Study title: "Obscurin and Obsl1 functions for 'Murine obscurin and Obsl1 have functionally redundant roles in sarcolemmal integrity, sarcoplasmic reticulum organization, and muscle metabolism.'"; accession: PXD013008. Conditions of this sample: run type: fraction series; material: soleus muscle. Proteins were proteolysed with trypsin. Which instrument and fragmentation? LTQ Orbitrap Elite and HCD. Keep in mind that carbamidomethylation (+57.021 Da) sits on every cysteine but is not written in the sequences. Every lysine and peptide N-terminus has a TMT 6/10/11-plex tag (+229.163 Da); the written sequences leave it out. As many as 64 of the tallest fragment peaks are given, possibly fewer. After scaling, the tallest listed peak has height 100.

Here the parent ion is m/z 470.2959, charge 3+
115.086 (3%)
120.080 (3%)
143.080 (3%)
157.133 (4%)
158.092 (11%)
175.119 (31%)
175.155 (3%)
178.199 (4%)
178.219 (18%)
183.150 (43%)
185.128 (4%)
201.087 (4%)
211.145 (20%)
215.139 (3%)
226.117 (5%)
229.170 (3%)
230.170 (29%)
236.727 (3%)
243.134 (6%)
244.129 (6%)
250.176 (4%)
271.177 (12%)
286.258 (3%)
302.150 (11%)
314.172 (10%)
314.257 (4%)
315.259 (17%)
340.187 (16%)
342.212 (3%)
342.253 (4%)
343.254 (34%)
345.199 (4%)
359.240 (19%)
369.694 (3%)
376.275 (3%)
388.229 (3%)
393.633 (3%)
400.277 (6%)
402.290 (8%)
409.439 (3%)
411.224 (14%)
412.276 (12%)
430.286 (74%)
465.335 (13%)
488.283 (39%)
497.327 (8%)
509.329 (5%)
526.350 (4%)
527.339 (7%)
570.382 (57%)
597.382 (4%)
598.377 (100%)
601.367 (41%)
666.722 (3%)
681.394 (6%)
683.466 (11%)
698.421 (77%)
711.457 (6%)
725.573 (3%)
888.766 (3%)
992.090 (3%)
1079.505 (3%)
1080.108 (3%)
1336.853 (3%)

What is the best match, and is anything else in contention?
LSPAIPLEALR 99%

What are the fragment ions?
y_1+ at 175.119, y_3+ at 359.240, y_4+ at 488.283, y_5+ at 601.367, y_6+ at 698.421, b_1+ at 343.254, b_2+ at 430.286, b_3+ at 527.339, b_4+ at 598.377, b_5+ at 711.457, y_1-NH3+ at 158.092, y_2-NH3+ at 271.177, y_3-NH3+ at 342.212, y_6-NH3+ at 681.394, b_2-H2O+ at 412.276, b_3-H2O+ at 509.329, a_1+ at 315.259, a_2+ at 402.290, a_4+ at 570.382, a_5+ at 683.466, AI-CO internal at 157.133, IP-CO internal at 183.150, AI internal at 185.128, EA internal at 201.087, IP internal at 211.145, LE-CO internal at 215.139, LE internal at 243.134, LEA internal at 314.172, PLE internal at 340.187, PLEA internal at 411.224, cleaved tag at 230.170

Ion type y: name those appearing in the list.
y1, y3, y4, y5 and y6.

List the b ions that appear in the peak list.
b1, b2, b3, b4 and b5.

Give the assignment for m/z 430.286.
The annotation at m/z 430.286 is b_2+, which stands for the first 2 residues (LS), charge 1+.